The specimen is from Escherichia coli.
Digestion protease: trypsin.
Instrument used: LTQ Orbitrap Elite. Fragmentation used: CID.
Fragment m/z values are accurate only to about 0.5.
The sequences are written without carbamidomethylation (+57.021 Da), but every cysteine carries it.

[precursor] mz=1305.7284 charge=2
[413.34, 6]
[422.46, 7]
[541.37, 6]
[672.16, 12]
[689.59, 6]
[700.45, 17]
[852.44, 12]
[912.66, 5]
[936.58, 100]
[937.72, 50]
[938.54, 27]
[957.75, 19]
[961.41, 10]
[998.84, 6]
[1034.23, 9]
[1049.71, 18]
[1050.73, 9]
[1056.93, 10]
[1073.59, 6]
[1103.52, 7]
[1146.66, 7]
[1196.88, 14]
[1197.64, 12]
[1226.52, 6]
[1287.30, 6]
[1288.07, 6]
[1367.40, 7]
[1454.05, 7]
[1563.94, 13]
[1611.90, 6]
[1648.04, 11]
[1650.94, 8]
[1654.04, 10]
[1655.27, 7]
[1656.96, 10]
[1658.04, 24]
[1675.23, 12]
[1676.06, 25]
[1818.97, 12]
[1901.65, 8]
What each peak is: 936.58 [y9], 1049.71 [y10 +I], 1196.88 [y11 +F], 1454.05 [y14 +SGL], 1654.04 [y16 +SL], 912.66 [y18^2+ +AV], 957.75 [b11], 1675.23 [b18], 1226.52 [b14-H2O], 1656.96 [b18-H2O], 1658.04 [b18-NH3], 937.72 [y9 M+1], 1050.73 [y10 M+1]
Top candidate: SNGGGALTEAVSLSGLFIPAGPIVQVR
Match confidence: 60%
Alternatives: another sequence or form (prob. 40%)